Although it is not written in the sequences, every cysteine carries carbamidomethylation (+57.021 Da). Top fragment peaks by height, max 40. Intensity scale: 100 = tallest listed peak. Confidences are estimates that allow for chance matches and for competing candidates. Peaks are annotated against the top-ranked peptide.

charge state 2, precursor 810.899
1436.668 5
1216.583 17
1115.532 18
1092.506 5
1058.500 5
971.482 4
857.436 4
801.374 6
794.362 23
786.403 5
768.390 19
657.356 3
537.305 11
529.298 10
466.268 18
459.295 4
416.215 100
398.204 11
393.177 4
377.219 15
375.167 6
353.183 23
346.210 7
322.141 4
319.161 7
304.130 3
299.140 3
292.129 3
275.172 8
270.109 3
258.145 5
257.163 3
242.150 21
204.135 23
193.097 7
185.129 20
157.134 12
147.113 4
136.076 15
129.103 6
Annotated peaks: 129.103 = y1-H2O, 136.076 = imm(Y), 147.113 = y1, 157.134 = a2, 185.129 = b2, 204.135 = y2, 242.150 = b3, 270.109 = internal PDG, 292.129 = internal AGY, 304.130 = internal GYT-H2O, 319.161 = y3, 322.141 = internal GYT, 393.177 = internal AGYT, 398.204 = y4-H2O, 416.215 = y4, 529.298 = y5, 657.356 = y6, 768.390 = y7-H2O, 786.403 = y7, 857.436 = y8, 971.482 = y9, 1058.500 = y10, 1092.506 = b11, 1115.532 = y11, 1216.583 = y12, 1436.668 = y14
Plausible peptides:
#1 IAGYTGSNAEQIPDGK, probability 99%
Chemical formula: C69H109N19O26
Backbone bonds with an ion: 14 of 15
Protein: Membrane-associated guanylate kinase, WW and PDZ domain-containing protein 3 (MAGI3, Q5TCQ9)
Protein's organism: Homo sapiens

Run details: Derived from Homo sapiens. The protease used was trypsin. Ion dissociation was performed by HCD.